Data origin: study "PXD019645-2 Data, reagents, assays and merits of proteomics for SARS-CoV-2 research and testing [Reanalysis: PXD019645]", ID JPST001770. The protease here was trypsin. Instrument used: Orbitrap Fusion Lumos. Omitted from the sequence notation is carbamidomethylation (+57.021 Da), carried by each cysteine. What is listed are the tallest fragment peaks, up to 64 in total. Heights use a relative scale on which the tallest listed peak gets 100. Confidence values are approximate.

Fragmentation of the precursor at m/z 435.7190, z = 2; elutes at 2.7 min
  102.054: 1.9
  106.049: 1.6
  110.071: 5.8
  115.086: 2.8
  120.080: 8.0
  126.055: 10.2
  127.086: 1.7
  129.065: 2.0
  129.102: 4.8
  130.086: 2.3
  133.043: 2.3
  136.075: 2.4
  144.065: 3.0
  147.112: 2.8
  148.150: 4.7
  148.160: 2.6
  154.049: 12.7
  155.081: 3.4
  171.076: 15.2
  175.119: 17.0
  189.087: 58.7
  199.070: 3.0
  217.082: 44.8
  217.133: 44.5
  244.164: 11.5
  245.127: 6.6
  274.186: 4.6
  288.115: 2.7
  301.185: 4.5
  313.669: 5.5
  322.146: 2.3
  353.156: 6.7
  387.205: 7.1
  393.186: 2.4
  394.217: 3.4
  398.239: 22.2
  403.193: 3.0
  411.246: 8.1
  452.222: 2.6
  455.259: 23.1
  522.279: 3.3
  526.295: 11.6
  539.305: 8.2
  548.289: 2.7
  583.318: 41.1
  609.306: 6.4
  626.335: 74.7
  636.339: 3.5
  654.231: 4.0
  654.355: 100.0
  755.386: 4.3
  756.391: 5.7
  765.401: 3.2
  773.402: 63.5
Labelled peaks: 147.112 [y1 +K], 244.164 [y2 +P], 301.185 [y3 +G], 398.239 [y4 +P], 455.259 [y5 +G], 526.295 [y6 +A], 583.318 [y7 +G], 654.355 [y8 +A], 217.082 [b2 +SE], 288.115 [b3 +A], 129.102 [y1-H2O], 130.086 [y1-NH3], 199.070 [b2-H2O], 189.087 [a2], 127.086 [internal GP-CO], 129.065 [internal AG], 155.081 [internal GP], 102.054 [imm. E]
Leading candidate: SEAGAGPGPK - 0.99
PTMs: none
Molecular formula: C36H59N11O14
Mass error: -1.0 ppm
Intensity explained: 48%
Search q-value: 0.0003
Residues the ladder does not order: S1-E2